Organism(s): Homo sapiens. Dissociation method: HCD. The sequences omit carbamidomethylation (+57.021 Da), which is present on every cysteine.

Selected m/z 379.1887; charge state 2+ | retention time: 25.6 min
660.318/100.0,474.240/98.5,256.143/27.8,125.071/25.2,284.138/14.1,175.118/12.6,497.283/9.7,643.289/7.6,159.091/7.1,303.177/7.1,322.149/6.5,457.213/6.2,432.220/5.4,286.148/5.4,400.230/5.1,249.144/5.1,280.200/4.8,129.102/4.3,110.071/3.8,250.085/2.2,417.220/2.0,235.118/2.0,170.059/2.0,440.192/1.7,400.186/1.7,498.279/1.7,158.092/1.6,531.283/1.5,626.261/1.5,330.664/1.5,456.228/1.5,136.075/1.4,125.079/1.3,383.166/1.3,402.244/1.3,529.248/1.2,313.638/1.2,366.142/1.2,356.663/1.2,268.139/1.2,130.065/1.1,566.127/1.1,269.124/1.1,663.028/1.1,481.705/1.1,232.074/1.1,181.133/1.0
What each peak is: 660.32: y5 | 474.24: y4 | 256.14: a2 | 284.14: b2 | 175.12: y1 | 643.29: y5-NH3 | 159.09: immonium W | 303.18: y2 | 322.15: y5-NH3²⁺ | 457.21: y4-NH3 | 286.15: y2-NH3 | 417.22: y3 | 158.09: y1-NH3 | 330.66: y5²⁺ | 456.23: y4-H2O
Matches:
- PWGNQR (firm)
Molecular formula: C33H48N12O9
Calculated mass: 756.3667 Da
Cleavages seen: 5 of 5
From protein: Cyanocobalamin reductase / alkylcobalamin dealkylase (MMACHC, Q9Y4U1)
Residues: 139-144